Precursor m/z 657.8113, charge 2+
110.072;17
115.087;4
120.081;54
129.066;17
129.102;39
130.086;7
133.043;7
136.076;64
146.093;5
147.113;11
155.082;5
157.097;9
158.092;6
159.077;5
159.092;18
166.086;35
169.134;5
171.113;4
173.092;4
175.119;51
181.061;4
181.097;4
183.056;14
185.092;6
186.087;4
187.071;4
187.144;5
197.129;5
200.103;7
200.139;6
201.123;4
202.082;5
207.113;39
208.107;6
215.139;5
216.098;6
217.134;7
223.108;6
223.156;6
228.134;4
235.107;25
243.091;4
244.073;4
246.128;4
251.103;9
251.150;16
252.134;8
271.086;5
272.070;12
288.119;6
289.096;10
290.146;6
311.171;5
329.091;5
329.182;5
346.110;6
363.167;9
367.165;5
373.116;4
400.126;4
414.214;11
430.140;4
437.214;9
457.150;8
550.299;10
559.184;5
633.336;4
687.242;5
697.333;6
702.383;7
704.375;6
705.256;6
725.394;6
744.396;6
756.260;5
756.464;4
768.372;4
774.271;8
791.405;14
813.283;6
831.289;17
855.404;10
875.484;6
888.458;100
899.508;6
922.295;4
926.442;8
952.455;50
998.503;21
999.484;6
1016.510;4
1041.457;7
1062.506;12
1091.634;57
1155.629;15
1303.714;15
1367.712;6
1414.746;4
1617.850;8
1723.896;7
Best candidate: YAQPSAM[+15.9949]LFDR
Certainty: 99%
Other possibilities: none
Formula: C58H87N15O18S; Theoretical neutral mass: 1313.6074 Da; Mass error: +0.5 ppm; Bonds covered: 9 of 10; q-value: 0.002; Source protein: E3 ubiquitin-protein ligase listerin (LOC126912747, A0A9R0EBW1); Protein positions: 1196-1206; Organism: Spodoptera frugiperda
Labelled peaks: 120.081 is immonium F, 136.076 is immonium Y, 158.092 is y1-NH3, 175.119 is y1, 207.113 is a2, 235.107 is b2, 290.146 is y2, 363.167 is b3, 437.214 is y3, 550.299 is y4, 633.336 is y5-CH4SO, 697.333 is y5, 704.375 is y6-CH4SO, 768.372 is y6, 791.405 is y7-CH4SO, 855.404 is y7, 888.458 is y8-CH4SO, 952.455 is y8, 1016.510 is y9-CH4SO, 1062.506 is y9-H2O

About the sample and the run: Organisms in this study: Spodoptera frugiperda and Trichoplusia ni. Sample details: strain: Sf21; material: cells; extract: tryptic peptides, high pH reversed-phase prefractionated; method: MaxQuant Andromeda peak list, HCD FTMS. Cleavage enzyme: trypsin. Charge deconvolution was applied to those fragments whose charge was readable.